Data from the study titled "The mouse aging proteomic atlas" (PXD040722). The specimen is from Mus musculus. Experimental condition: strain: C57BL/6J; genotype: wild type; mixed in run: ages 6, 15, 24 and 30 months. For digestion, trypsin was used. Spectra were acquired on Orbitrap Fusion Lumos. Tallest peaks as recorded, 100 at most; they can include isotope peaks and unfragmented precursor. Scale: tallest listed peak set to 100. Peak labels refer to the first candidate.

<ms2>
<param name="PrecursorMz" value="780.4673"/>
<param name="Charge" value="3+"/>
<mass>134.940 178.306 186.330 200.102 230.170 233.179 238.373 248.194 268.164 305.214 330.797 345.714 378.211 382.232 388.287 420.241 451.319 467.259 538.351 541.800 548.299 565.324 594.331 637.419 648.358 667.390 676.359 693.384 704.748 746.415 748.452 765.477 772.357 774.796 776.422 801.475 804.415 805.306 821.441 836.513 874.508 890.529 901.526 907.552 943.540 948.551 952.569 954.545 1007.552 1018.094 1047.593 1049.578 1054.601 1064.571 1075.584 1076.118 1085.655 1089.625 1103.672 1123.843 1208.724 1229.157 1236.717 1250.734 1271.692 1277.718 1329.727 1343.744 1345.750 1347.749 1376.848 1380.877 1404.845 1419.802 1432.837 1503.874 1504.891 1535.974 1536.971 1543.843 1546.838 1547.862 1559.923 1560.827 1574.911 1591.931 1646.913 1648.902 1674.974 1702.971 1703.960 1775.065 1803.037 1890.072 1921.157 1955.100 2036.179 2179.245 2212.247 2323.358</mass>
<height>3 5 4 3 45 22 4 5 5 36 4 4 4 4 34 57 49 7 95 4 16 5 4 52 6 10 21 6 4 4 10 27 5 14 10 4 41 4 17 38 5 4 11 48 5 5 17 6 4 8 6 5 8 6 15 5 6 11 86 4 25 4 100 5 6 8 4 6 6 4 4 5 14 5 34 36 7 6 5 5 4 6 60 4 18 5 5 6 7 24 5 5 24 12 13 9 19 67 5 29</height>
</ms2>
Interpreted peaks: 451.319 (y1) | 538.351 (y2) | 637.419 (y3) | 765.477 (y4) | 836.513 (y5) | 907.552 (y6) | 1103.672 (y8) | 1535.974 (y9) | 420.241 (b1) | 548.299 (b2) | 676.359 (b3) | 804.415 (b4) | 1236.717 (b5) | 667.390 (b6²⁺) | 1432.837 (b7) | 1503.874 (b8) | 1574.911 (b9) | 1702.971 (b10) | 901.526 (b11²⁺) | 748.452 (y4-NH3) | 890.529 (y6-NH3) | 1085.655 (y8-H2O) | 1775.065 (y11-NH3) | 648.358 (a3) | 776.422 (a4) | 1208.724 (a5) | 1404.845 (a7) | 1674.974 (a10) | 774.796 (parent-NH3³⁺) | 200.102 (int AQ) | 268.164 (int PVA) | 467.259 (int PVAAQ) | 305.214 (cleaved tag) | 1536.971 (y9 M+1)
Peptide call: (+304.21)-DQQQK(+304.21)PVAAQVSK(+304.21) - firm
PTMs: a TMTpro tag on the N-terminus, a TMTpro tag on K5 and a TMTpro tag on K13
Elemental formula: C84[13C]21H178N22[15N]6O30
Monoisotopic mass: 2338.3790 Da
Share of listed intensity explained: 59%
Backbone bonds with an ion: 12 of 12
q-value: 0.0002
Neutral mass: 2338.380 Da